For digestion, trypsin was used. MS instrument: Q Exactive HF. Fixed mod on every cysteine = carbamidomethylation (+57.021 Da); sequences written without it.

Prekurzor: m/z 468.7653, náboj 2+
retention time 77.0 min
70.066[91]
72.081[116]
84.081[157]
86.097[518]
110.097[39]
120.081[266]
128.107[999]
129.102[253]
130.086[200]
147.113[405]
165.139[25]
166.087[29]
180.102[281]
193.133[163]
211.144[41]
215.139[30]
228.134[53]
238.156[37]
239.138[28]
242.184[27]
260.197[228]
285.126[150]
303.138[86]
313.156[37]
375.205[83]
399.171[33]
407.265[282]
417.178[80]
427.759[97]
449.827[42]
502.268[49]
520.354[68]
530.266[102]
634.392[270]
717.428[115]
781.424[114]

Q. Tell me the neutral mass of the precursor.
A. 935.516 Da, where the mass equals 2 times (m/z − 1.00728).

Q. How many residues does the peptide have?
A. It has 7 residues.

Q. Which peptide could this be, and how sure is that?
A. [Acetyl]-LM[Oxidation]NIFLK
Certainty: highly likely, 90%

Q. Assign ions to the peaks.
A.
84.081: imm K-NH3
86.097: imm L/I
120.081: imm F
128.107: a1
129.102: y1-H2O
130.086: y1-NH3
147.113: y1
228.134: NI internal
239.138: b2-CH4SO
242.184: y2-H2O
260.197: y2
285.126: b2-H2O
303.138: b2
375.205: NIF internal
399.171: b3-H2O
407.265: y3
417.178: b3
502.268: a4
520.354: y4
530.266: b4
634.392: y5
717.428: y6-CH4SO
781.424: y6

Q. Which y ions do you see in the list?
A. y1, y2, y3, y4, y5 and y6.